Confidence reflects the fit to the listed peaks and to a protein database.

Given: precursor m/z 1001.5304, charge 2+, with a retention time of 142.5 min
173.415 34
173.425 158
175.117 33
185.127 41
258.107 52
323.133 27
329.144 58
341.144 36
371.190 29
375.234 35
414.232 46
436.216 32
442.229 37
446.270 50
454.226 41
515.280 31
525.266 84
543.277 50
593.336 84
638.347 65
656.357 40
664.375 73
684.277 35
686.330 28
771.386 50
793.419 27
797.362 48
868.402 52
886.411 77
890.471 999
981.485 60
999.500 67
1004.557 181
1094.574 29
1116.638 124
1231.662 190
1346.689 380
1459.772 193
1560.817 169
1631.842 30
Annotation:
ion	m/z
y8	890.47
y12	1346.69
y13	1459.77
y11	1231.66
y14	1560.82
y10	1116.64
b6-18	525.27
y5	593.34
b9	886.41
y6	664.38
b10	999.50
b7-18	638.35
b10-18	981.49
int AEGA	329.14
int AEG	258.11
b9-18	868.40
y4	446.27
b8	771.39
b6	543.28
a5	414.23
b2	185.13
b7	656.36
b5	442.23
y3	375.23
y1	175.12
a6	515.28
y15	1631.84
b4	371.19
b11-18	1094.57
y7	793.42
Top candidate: LAEGATLDDILPEAFATVR
Estimated confidence: secure, 99%
Other contenders: nothing close
Formula: C89H144N22O30 | Calculated mass: 2001.0419 Da | Mass error: +2.2 ppm | Intensity explained: 84% | Bond coverage: 15 of 18 | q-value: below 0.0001 | Neutral mass: 2001.046 Da | Stretches of unproven order: L1-A2, E3-G4, T17-V18

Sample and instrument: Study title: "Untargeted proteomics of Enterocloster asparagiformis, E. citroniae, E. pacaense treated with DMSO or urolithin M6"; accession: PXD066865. Recorded for this sample: material: cell lysate; treatment: vehicle (DMSO); time: 4 h. Protein cleavage by trypsin. Acquisition was done on Orbitrap Fusion.